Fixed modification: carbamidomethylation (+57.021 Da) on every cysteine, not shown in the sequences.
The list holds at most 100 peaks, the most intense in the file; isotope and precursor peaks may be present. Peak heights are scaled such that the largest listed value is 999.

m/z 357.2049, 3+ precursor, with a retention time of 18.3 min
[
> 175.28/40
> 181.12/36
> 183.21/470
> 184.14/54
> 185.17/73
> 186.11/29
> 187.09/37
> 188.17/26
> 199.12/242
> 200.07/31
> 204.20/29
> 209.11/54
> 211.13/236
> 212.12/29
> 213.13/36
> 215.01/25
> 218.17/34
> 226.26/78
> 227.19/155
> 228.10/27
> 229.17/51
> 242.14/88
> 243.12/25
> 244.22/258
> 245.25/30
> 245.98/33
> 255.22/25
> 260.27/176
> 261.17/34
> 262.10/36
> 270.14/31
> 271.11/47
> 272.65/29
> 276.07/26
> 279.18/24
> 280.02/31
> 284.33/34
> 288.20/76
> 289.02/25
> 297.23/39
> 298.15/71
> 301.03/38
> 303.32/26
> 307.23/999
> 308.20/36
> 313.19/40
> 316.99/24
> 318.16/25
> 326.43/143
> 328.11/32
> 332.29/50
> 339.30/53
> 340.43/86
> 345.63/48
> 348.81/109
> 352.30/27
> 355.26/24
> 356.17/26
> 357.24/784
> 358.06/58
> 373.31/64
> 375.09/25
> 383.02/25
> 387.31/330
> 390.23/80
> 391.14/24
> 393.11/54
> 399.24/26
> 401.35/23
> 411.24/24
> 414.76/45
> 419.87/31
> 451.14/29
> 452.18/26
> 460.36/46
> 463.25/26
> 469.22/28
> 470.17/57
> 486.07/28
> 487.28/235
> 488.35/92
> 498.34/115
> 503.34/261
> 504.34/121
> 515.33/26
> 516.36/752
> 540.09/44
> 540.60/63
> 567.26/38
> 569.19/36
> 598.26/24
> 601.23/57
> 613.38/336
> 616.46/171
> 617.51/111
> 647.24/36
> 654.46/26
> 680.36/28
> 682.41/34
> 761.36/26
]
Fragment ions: b5 487.28, b3 or b5^2 244.22, b7-18^2 or y6-18^2 340.43, b5 13C 488.35
Top hit: AATENIPVVR - 0.90
Mass error: +0.1 ppm; Intensity explained: 7%; Backbone bonds with an ion: 1 of 9; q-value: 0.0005; From protein: Parafibromin (Cdc73, Q8JZM7); Position in protein: 78-87; Taxon: Mus musculus; Measured neutral mass: 1068.593 Da

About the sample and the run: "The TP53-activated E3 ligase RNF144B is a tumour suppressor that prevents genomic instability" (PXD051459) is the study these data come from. Biological source: Mus musculus. GFP-sorted MEFs lysed in 6 M urea/200 mM ammonium bicarbonate, sonicated, digested with trypsin and Lys-C; 2 µg analysed label-free by LC-MS/MS with a 90 min gradient on an Orbitrap Eclipse; Proteome Discoverer/Mascot search. Conditions of this sample: material: oncogene-expressing (E1A, HRas G12V) mouse embryonic fibroblasts; genotype: control shRNA (Renilla); medium: DMEM with 10% FBS. The digest was prepared with trypsin. Data were collected with HCD fragmentation on Orbitrap Eclipse. Fragment masses are of low resolution, good to about 0.5 m/z.